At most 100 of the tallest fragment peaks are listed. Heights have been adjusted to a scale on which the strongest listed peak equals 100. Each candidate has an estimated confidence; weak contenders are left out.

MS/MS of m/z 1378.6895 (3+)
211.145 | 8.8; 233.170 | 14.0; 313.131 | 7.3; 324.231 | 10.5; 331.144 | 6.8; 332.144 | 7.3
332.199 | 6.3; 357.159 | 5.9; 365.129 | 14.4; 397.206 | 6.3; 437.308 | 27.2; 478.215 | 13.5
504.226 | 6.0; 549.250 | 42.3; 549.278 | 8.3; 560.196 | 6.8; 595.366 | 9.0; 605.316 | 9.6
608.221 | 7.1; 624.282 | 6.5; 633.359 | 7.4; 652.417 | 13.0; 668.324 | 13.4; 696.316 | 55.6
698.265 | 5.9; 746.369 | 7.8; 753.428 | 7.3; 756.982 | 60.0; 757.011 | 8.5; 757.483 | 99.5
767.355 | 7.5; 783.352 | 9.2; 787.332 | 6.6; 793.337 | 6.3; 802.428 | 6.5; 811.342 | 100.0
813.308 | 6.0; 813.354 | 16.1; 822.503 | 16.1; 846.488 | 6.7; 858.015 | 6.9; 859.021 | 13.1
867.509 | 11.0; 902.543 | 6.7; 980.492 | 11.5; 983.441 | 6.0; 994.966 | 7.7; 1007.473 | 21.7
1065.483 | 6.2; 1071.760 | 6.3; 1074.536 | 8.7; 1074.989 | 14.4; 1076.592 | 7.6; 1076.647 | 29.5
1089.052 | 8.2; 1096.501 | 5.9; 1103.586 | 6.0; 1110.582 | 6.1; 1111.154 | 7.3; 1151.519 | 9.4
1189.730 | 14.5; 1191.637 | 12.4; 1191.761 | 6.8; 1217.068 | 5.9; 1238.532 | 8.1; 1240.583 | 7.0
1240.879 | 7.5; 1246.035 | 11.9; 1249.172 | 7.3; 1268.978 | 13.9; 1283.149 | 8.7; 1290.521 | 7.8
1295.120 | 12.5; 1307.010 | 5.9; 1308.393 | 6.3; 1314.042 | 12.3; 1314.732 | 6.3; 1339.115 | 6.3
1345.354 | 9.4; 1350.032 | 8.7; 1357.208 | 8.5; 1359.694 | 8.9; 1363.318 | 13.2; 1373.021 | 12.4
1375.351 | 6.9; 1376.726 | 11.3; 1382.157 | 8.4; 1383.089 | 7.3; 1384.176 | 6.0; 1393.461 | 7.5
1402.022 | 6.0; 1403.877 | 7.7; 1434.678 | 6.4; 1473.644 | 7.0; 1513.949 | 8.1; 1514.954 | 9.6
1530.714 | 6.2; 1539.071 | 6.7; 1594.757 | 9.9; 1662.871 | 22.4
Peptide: GC[Propionamide]VFAFDPVGSMTQQLYAC[Carbamidomethyl]EGSAMPLILPILDAHILGK (low, 40%)
Precursor neutral mass: 4133.047 Da
Marked peaks:
* 313.131 = b3-H2O
* 324.231 = int. PLI
* 331.144 = b3
* 478.215 = b4
* 549.250 = b5
* 595.366 = y11(2+)
* 668.324 = a6
* 696.316 = b6
* 753.428 = y7
* 756.982 = y14(2+)
* 757.483 = y14(2+) 13C
* 783.352 = a7
* 793.337 = b7-H2O
* 811.342 = b7
* 822.503 = y15(2+)
* 858.015 = y16(2+)
* 1007.473 = b9
* 1076.647 = y10
* 1151.519 = b11
* 1189.730 = y11
* 1191.637 = y22(2+)
* 1359.694 = y37(3+)
* 1373.021 = precursor-NH3(3+)

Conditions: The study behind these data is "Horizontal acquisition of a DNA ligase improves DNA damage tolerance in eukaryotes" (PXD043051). Source species: Adineta vaga. Sample conditions: material: whole animal soluble protein extract. Digested with trypsin. Acquisition instrument: timsTOF Pro.